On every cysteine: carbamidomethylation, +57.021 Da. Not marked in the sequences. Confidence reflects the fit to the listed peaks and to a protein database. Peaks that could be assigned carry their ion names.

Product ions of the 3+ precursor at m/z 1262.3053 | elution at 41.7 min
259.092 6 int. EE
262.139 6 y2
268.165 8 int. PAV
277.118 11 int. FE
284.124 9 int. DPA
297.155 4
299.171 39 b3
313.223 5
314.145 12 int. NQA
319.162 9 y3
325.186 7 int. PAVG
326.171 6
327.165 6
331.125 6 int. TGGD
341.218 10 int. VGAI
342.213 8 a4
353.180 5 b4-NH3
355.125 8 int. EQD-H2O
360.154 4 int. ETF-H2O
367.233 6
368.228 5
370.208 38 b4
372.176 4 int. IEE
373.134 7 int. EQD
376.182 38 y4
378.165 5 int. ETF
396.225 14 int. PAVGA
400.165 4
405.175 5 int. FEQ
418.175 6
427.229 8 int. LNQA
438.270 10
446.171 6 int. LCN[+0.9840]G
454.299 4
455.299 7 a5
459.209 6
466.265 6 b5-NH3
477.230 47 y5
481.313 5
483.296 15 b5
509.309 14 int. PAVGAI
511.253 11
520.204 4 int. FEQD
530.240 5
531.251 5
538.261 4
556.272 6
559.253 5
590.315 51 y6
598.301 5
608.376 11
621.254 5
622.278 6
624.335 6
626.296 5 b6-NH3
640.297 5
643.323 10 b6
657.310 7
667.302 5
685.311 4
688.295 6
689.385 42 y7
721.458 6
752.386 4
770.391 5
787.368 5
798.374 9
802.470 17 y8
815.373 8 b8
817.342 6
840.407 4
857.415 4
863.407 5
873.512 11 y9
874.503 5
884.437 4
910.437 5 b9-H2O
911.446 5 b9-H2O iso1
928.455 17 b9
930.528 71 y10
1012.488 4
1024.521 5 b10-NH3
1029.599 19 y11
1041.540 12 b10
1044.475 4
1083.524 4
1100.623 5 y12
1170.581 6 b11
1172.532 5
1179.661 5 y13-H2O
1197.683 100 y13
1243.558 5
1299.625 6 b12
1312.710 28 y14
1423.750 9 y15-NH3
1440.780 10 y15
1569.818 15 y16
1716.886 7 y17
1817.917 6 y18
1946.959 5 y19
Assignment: ALNALCN[+0.9840]GLIEELNQALETFEQDPAVGAIVLTGGDK, probability 0.95
Chemical formula: C164H266N42O58S
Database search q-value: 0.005
Observed mass: 3783.894 Da
Order taken from the database: A1-N3, N7-G8, L13-L17, D35-K36

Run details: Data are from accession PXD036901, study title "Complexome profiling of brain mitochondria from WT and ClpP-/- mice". Taxon: Mus musculus. Sample details: run type: fraction series; material: brain mitochondria; genotype: Clpp knockout; extract: digitonin-solubilised mitochondrial complexes. The proteins were cleaved with trypsin. Instrument = Q Exactive; fragmentation = HCD.